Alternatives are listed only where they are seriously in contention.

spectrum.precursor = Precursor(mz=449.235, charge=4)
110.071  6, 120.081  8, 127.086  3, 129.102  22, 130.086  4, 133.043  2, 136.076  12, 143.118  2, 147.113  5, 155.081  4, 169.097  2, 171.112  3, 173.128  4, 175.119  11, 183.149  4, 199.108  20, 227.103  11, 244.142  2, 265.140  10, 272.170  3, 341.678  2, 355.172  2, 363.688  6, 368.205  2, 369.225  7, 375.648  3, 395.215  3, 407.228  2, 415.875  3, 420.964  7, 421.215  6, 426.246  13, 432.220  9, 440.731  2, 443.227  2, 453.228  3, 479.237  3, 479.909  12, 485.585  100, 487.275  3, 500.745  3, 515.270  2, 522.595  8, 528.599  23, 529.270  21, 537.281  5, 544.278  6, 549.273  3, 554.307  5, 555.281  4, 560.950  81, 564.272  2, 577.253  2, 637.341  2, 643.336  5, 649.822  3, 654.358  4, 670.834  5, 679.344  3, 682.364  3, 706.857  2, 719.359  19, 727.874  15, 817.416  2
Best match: LPEPGGRPRSAVQGGC[Carbamidomethyl]R (confidence 90%)
Mods: carbamidomethylation on C16
Formula: C73H124N28O23S
Bonds covered: 7 of 16
Marked peaks:
- y_1 +R, 175.119
- y_5, 577.253
- y_10++, 544.278
- y_13++ +GGR, 679.344
- y_14++ +P, 727.874
- y_14+++, 485.585
- y_15+++ +E, 528.599
- y_16+++ +P, 560.950
- y_16++++, 420.964
- y_13-NH3++, 670.834
- y_14-NH3++, 719.359
- a_2, 183.149
- int(PG-CO), 127.086
- int(AV-CO), 143.118
- int(PG), 155.081
- int(AV), 171.112
- int(PE-CO), 199.108
- int(PE), 227.103
- int(RS), 244.142
- int(PGGR), 368.205
- imm C(cam), 133.043
- y_16++++ 13C, 421.215

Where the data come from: Conditions of this sample: run type: standard. Spectra were acquired by HCD fragmentation. Material: synthetic peptides.